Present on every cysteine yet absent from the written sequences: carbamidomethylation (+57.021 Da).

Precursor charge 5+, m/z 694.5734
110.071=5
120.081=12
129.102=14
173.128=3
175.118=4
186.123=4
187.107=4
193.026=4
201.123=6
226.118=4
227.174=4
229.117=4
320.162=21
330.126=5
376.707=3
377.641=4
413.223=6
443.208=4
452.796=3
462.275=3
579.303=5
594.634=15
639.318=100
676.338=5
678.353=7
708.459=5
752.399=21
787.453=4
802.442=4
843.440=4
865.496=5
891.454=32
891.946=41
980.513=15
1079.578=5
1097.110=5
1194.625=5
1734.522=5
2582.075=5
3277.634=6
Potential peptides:
1. KKPHIVISMPQDFRPVSSIIDVDILPETHR with an M+1 precursor, possible, 50%
2. KKPHIVISMPQ(deam)DFRPVSSIIDVDILPETHR, possible, 40%
Source protein: Partitioning defective 6 homolog beta (PARD6B, Q9BYG5); Taxon: Homo sapiens; Measured neutral mass: 3467.831 Da (M+1 peak)
Peak labels (best match): 110.07 [H immonium]; 120.08 [F immonium]; 129.10 [b2²⁺]; 173.13 [int IS-CO]; 175.12 [y1]; 187.11 [int VS]; 201.12 [int IS]; 226.12 [int PQ]; 227.17 [int II]; 229.12 [int ID]; 320.16 [y5²⁺]; 330.13 [int DVD]; 376.71 [y6²⁺]; 413.22 [y3]; 639.32 [y5]; 752.40 [y6]; 865.50 [y7]; 980.51 [y8]; 1079.58 [y9]; 1194.63 [y10]

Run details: Organism: Homo sapiens. Digestion of the proteins employed trypsin. The technique used to fragment the peptides was HCD.